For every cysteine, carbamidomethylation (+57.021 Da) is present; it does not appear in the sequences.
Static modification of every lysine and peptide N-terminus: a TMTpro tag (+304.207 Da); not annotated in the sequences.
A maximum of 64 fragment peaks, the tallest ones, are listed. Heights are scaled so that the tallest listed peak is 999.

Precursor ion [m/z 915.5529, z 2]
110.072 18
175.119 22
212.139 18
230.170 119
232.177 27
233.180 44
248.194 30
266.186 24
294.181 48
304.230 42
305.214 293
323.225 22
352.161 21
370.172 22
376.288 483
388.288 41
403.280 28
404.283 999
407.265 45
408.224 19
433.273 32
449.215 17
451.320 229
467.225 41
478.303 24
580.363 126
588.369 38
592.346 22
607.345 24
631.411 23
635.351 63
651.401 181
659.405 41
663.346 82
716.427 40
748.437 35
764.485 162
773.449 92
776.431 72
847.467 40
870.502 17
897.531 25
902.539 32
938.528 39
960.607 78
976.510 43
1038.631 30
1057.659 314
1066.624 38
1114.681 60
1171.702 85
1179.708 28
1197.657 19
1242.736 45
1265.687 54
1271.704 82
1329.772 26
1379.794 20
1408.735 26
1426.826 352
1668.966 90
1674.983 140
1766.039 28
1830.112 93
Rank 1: VPSAGGPPVLAEK
Confidence: 99%
Alternative assignments: none in contention
PTMs: only the fixed ones
Formula: C71[13C]14H142N16[15N]4O23
Backbone bonds with an ion: 11 of 12
Protein match: Striated muscle preferentially expressed protein kinase (SPEG, Q15772)
Residues: 2294-2306
Protein's organism: Homo sapiens
Order taken from the database: P8-V9
Explained peaks:
y1	451.320
y2	580.363
y3	651.401
y4	764.485
y6	960.607
y7	1057.659
y8	1114.681
y9	1171.702
y10	1242.736
y11	1329.772
y12	1426.826
b1	404.283
b3	588.369
b4	659.405
b5	716.427
b6	773.449
b7	870.502
b9	1066.624
b10	1179.708
b12	1379.794
a1	376.288
a4	631.411
a9	1038.631
prec	1830.112
int PPV	294.181
int PSAGG	370.172
int PPVL	407.265
int PSAGGP	467.225
int PPVLA	478.303
int PPVLAE	607.345
whole tag	305.214

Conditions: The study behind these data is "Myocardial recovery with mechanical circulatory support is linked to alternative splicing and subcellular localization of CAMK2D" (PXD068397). The sample comes from Homo sapiens. The enzyme used for digestion was trypsin. The mass spectrometer used for acquisition was Q Exactive HF-X. The peak lists were processed by MaxQuant, which moves fragments of known charge to their 1+ m/z.